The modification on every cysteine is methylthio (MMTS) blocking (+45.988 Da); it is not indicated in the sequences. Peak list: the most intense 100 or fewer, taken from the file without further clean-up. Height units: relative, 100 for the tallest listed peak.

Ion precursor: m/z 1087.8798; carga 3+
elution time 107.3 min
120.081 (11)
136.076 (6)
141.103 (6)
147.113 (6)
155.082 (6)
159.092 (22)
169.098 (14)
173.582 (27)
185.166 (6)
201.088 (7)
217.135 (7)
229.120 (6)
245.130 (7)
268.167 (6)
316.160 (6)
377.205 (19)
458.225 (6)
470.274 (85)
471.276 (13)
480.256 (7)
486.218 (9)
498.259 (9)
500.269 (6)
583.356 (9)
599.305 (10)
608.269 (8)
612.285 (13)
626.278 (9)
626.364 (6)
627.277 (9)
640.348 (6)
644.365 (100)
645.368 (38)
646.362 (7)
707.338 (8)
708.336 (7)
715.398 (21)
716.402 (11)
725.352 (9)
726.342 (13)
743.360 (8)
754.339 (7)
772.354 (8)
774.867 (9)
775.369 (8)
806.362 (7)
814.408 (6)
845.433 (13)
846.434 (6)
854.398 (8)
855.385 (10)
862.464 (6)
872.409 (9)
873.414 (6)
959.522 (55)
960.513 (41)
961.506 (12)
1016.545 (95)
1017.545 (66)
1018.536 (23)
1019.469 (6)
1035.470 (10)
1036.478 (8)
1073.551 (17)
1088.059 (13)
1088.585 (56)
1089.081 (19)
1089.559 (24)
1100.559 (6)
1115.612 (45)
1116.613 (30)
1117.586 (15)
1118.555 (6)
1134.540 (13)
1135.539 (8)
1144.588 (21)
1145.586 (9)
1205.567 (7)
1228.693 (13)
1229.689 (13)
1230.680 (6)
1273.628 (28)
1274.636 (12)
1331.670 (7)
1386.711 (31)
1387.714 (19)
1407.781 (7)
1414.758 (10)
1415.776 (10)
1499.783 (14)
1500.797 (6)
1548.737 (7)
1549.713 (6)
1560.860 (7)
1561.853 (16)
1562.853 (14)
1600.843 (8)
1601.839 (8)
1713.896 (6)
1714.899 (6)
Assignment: EALDNTVEYVAQNTPAMWLVGPFAPGITEK (high)
Modified residues: none; Precursor error: +3.4 ppm; Bonds covered: 17 of 29; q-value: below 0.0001; From protein: Perilipin-3 (Plin3, Q9DBG5); Location: 403-432; Species: Mus musculus; Observed mass: 3260.618 Da; Order taken from the database: E1-A2, L3-V7, Q12-T14, P15-M17, P25-I27, T28-E29
Fragment assignments: 120.081 -> F immonium, 136.076 -> Y immonium, 141.103 -> PA-CO internal, 147.113 -> y1, 155.082 -> GP internal, 159.092 -> W immonium, 169.098 -> PA internal, 201.088 -> b2, 217.135 -> PF-CO internal, 229.120 -> LD internal, 245.130 -> PF internal, 268.167 -> PGI internal, 377.205 -> y3, 480.256 -> y9(2+), 486.218 -> PAMW internal, 498.259 -> PGITE internal, 500.269 -> y10-NH3(2+), 599.305 -> PAMWL internal, 626.278 -> b6-H2O, 626.364 -> y6-H2O, 644.365 -> y6, 645.368 -> y6+i, 715.398 -> y7, 716.402 -> y7+i, 725.352 -> b7-H2O, 726.342 -> b7-NH3, 743.360 -> b7, 845.433 -> y8-NH3, 846.434 -> y8-NH3+i, 854.398 -> b8-H2O, 855.385 -> b8-NH3, 862.464 -> y8, 872.409 -> b8, 873.414 -> b8+i, 959.522 -> y9, 1016.545 -> y10, 1017.545 -> y10+i, 1035.470 -> b9, 1036.478 -> b9+i, 1115.612 -> y11, 1116.613 -> y11+i, 1134.540 -> b10, 1135.539 -> b10+i, 1205.567 -> b11, 1228.693 -> y12, 1229.689 -> y12+i, 1414.758 -> y13, 1548.737 -> b14, 1713.896 -> y16, 1714.899 -> y16+i

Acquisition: This sample is of Mus musculus origin. The peptides result from digestion with trypsin. Spectra were acquired by HCD fragmentation; the instrument was Orbitrap Fusion ETD.